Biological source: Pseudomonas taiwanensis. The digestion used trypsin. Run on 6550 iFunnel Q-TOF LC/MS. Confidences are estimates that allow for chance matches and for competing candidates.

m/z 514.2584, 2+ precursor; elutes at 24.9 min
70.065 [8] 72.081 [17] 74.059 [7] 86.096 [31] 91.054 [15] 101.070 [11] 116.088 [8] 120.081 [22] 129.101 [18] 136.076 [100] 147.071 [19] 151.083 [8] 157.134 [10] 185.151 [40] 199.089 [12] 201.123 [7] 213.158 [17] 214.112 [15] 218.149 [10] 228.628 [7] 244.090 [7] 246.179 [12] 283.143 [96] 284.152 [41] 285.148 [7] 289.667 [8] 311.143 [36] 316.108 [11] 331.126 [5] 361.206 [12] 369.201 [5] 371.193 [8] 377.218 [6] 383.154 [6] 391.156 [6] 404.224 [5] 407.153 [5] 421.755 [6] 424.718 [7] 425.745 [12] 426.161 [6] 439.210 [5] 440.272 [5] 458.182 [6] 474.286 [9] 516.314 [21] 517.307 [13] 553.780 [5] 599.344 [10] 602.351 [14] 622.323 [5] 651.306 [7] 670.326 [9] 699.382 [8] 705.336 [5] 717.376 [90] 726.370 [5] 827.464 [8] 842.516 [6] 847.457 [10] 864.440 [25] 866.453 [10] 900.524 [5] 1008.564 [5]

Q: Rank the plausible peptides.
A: YFDGALDVK, 0.99

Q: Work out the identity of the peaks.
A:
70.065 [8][none] 72.081 [17][imm V] 74.059 [7][none] 86.096 [31][imm L/I] 91.054 [15][none] 101.070 [11][none] 116.088 [8][none] 120.081 [22][imm F] 129.101 [18][y_1-H2O] 136.076 [100][imm Y] 147.071 [19][none] 151.083 [8][none] 157.134 [10][none] 185.151 [40][none] 199.089 [12][none] 201.123 [7][none] 213.158 [17][none] 214.112 [15][none] 218.149 [10][none] 228.628 [7][none] 244.090 [7][int. DGA] 246.179 [12][y_2] 283.143 [96][a_2] 284.152 [41][none] 285.148 [7][none] 289.667 [8][none] 311.143 [36][b_2] 316.108 [11][none] 331.126 [5][none] 361.206 [12][y_3] 369.201 [5][none] 371.193 [8][none] 377.218 [6][none] 383.154 [6][none] 391.156 [6][int. FDGA] 404.224 [5][none] 407.153 [5][none] 421.755 [6][none] 424.718 [7][none] 425.745 [12][none] 426.161 [6][b_3] 439.210 [5][none] 440.272 [5][none] 458.182 [6][none] 474.286 [9][y_4] 516.314 [21][none] 517.307 [13][none] 553.780 [5][none] 599.344 [10][none] 602.351 [14][y_6] 622.323 [5][none] 651.306 [7][none] 670.326 [9][none] 699.382 [8][none] 705.336 [5][none] 717.376 [90][y_7] 726.370 [5][none] 827.464 [8][none] 842.516 [6][none] 847.457 [10][none] 864.440 [25][y_8] 866.453 [10][none] 900.524 [5][none] 1008.564 [5][none]

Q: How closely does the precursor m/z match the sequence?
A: Calculation gives m/z 514.2584, hence an error of 0.0 ppm.

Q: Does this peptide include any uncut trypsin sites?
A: Missed cleavages: none.

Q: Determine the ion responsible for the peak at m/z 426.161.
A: The peak at m/z 426.161 comes from b_3, that is, the first 3 residues (YFD), charge 1+.